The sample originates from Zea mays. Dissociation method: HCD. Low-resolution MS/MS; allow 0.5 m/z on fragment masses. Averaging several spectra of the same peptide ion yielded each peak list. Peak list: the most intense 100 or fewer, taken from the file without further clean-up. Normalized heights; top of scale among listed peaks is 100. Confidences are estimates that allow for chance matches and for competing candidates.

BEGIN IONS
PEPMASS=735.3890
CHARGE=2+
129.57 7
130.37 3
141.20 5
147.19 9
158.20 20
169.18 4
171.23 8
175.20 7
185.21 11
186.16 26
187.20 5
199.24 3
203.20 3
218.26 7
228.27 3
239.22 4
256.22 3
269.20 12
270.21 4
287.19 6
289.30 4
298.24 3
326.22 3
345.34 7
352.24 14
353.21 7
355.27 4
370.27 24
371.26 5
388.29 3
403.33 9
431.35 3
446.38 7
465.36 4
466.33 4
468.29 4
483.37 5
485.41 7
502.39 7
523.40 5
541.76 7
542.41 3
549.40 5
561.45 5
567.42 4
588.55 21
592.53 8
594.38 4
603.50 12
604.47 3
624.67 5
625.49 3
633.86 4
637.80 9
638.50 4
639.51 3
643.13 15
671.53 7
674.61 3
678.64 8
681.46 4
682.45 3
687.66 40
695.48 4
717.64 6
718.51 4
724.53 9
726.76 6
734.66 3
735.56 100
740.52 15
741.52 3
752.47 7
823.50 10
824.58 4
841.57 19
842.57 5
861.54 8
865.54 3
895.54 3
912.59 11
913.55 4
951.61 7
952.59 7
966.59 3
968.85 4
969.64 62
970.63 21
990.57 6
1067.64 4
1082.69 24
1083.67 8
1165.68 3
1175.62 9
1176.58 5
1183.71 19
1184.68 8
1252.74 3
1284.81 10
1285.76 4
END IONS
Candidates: {"NATTLGATHTVNAAK": 0.99}
PTMs: none | Molecular formula: C61H104N20O22 | Monoisotopic mass: 1468.7634 Da | Intensity explained: 48% | Bond coverage: 14 of 14 | Order not fixed by the main ion series: none
Interpreted peaks: 147.19 -> y1 | 158.20 -> a2 | 169.18 -> b2-NH3 | 186.16 -> b2 | 218.26 -> y2 | 269.20 -> b3-H2O | 287.19 -> b3 | 289.30 -> y3 | 370.27 -> b4-H2O | 388.29 -> b4 | 403.33 -> y4 | 483.37 -> b5-H2O | 502.39 -> y5 | 592.53 -> y12++ | 603.50 -> y6 | 604.47 -> y6 isotope | 643.13 -> y13++ | 678.64 -> y14++ | 726.76 -> p-H2O++ | 740.52 -> y7 | 741.52 -> y7 isotope | 823.50 -> y8-H2O | 841.57 -> y8 | 842.57 -> y8 isotope | 895.54 -> y9-NH3 | 912.59 -> y9 | 913.55 -> y9 isotope | 969.64 -> y10 | 970.63 -> y10 isotope | 1067.64 -> b11 | 1082.69 -> y11 | 1083.67 -> y11 isotope | 1165.68 -> y12-H2O | 1183.71 -> y12 | 1184.68 -> y12 isotope | 1252.74 -> b13 | 1284.81 -> y13 | 1285.76 -> y13 isotope